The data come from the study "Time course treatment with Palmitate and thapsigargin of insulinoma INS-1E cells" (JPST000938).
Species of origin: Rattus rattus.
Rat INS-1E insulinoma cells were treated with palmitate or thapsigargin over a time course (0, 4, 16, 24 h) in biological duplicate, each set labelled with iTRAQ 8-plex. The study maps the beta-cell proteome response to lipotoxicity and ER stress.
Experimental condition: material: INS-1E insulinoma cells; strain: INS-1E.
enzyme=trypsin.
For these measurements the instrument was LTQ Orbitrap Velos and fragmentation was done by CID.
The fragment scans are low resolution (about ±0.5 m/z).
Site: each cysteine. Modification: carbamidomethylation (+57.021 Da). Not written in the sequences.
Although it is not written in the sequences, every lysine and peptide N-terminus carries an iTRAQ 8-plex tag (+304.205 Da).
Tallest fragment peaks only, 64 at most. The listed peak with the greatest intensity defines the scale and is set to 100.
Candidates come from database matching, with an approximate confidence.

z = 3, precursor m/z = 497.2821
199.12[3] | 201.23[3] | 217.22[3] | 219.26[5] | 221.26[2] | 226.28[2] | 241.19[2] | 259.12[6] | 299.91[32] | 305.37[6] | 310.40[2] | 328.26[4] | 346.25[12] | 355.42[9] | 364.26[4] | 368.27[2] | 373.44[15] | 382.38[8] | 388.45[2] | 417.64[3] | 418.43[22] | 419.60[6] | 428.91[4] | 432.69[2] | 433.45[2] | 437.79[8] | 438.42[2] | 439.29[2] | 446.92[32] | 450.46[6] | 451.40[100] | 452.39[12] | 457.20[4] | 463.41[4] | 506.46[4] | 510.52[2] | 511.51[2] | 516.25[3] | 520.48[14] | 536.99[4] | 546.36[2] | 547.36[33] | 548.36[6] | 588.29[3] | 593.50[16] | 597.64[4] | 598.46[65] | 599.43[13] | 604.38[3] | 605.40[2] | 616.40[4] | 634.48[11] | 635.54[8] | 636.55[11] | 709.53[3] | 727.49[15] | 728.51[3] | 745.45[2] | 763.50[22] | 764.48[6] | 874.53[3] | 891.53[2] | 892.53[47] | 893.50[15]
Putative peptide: IESEEFK - 0.99
Modifications: only the fixed ones; Molecular formula: C53[13C]14H108N14[15N]2O21; Monoisotopic mass: 1488.8285 Da; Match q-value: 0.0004; Protein: BolA family member 3 (Bola3, A0ABK0LLV6); Order not shown by the fragments: none
Peak identities: 299.91 = y2++, 373.44 = b4-H2O++, 382.38 = b4++, 418.43 = b1, 419.60 = b1 iso1, 428.91 = y4++, 446.92 = b5++, 451.40 = y1, 452.39 = y1 iso1, 520.48 = b6++, 536.99 = y6++, 547.36 = b2, 548.36 = b2 iso1, 598.46 = y2, 599.43 = y2 iso1, 616.40 = b3-H2O, 634.48 = b3, 709.53 = y3-H2O, 727.49 = y3, 728.51 = y3 iso1, 763.50 = b4, 764.48 = b4 iso1, 874.53 = b5-H2O, 892.53 = b5, 893.50 = b5 iso1